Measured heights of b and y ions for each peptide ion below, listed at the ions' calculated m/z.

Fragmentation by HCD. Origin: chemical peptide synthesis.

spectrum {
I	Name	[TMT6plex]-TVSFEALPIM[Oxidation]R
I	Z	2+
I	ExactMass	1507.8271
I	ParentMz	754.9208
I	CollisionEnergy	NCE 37
864.466 ... 100 [b(6)]
977.551 ... 80 [b(7)]
793.429 ... 57 [b(5)]
331.218 ... 49 [b(1)]
175.119 ... 42 [y(1)]
430.286 ... 26 [b(2)]
517.318 ... 24 [b(3)]
664.387 ... 18 [b(4)]
1187.687 ... 5 [b(9)]
716.412 ... 4 [y(6)]
1074.603 ... 4 [b(8)]
532.291 ... 3 [y(4)]
1079.555 ... 2 [y(9)]
1178.624 ... 2 [y(10)]
}

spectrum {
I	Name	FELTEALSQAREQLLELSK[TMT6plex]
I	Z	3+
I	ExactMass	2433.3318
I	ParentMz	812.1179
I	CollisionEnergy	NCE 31
815.970 ... 100 [y(12)²⁺]
908.031 ... 84 [y(14)²⁺]
277.118 ... 76 [b(2)]
1023.076 ... 76 [y(16)²⁺]
872.512 ... 68 [y(13)²⁺]
463.308 ... 64 [y(2)]
972.552 ... 60 [y(15)²⁺]
376.276 ... 52 [y(1)]
576.392 ... 52 [y(3)]
705.434 ... 52 [y(4)]
1079.618 ... 44 [y(17)²⁺]
818.518 ... 32 [y(5)]
772.454 ... 28 [y(11)²⁺]
708.425 ... 24 [y(10)²⁺]
390.202 ... 16 [b(3)]
672.906 ... 16 [y(9)²⁺]
808.918 ... 12 [b(14)²⁺]
691.330 ... 8 [b(6)]
752.376 ... 8 [b(13)²⁺]
931.603 ... 8 [y(6)]
491.250 ... 4 [b(4)]
804.414 ... 4 [b(7)]
}

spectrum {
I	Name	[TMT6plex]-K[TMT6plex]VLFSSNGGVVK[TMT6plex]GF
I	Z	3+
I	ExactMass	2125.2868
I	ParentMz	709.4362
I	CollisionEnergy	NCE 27
724.437 ... 100 [b(10)²⁺]
679.434 ... 91 [y(4)]
674.903 ... 85 [b(9)²⁺]
473.828 ... 73 [b(4)²⁺]
617.882 ... 69 [b(7)²⁺]
400.294 ... 68 [b(3)²⁺]
580.366 ... 60 [y(3)]
517.344 ... 51 [b(5)²⁺]
646.392 ... 49 [b(8)²⁺]
560.860 ... 47 [b(6)²⁺]
773.971 ... 37 [b(11)²⁺]
892.545 ... 31 [y(7)]
343.752 ... 24 [b(2)²⁺]
835.524 ... 24 [y(6)]
778.502 ... 15 [y(5)]
1180.652 ... 15 [y(10)]
1006.588 ... 14 [y(8)]
1093.620 ... 14 [y(9)]
294.218 ... 11 [b(1)²⁺]
166.086 ... 9 [y(1)]
1327.721 ... 9 [y(11)]
587.428 ... 8 [b(1)]
799.581 ... 8 [b(3)]
946.649 ... 5 [b(4)]
1033.681 ... 5 [b(5)]
223.108 ... 4 [y(2)]
590.830 ... 3 [y(10)²⁺]
1120.713 ... 3 [b(6)]
1234.756 ... 3 [b(7)]
1348.799 ... 3 [b(9)]
1440.805 ... 3 [y(12)]
340.221 ... 2 [y(4)²⁺]
446.776 ... 2 [y(7)²⁺]
}

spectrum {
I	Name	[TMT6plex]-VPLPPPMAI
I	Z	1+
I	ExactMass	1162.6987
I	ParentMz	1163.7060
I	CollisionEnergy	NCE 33
625.338 ... 100 [y(6)]
539.375 ... 48 [b(3)]
528.285 ... 42 [y(5)]
329.239 ... 34 [b(1)]
426.291 ... 10 [b(2)]
431.232 ... 8 [y(4)]
636.428 ... 6 [b(4)]
738.422 ... 2 [y(7)]
835.475 ... 2 [y(8)]
961.574 ... 1 [b(7)]
1032.611 ... 1 [b(8)]
}

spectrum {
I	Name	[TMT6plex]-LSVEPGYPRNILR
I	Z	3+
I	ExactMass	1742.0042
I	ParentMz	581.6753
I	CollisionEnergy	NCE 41
175.119 ... 100 [y(1)]
543.314 ... 100 [y(9)²⁺]
658.397 ... 90 [b(4)]
430.286 ... 62 [b(2)]
529.355 ... 51 [b(3)]
812.472 ... 32 [b(6)]
343.254 ... 30 [b(1)]
700.886 ... 16 [y(12)²⁺]
671.869 ... 15 [b(10)²⁺]
515.330 ... 14 [y(4)]
384.746 ... 12 [y(6)²⁺]
1085.621 ... 10 [y(9)]
728.411 ... 9 [b(11)²⁺]
288.203 ... 8 [y(2)]
614.848 ... 8 [b(9)²⁺]
657.370 ... 7 [y(11)²⁺]
975.535 ... 7 [b(7)]
401.287 ... 6 [y(3)]
755.450 ... 6 [b(5)]
784.954 ... 6 [b(12)²⁺]
768.484 ... 4 [y(6)]
466.277 ... 3 [y(7)²⁺]
607.836 ... 3 [y(10)²⁺]
494.788 ... 2 [y(8)²⁺]
931.547 ... 2 [y(7)]
1214.664 ... 2 [y(10)]
988.569 ... 1 [y(8)]
}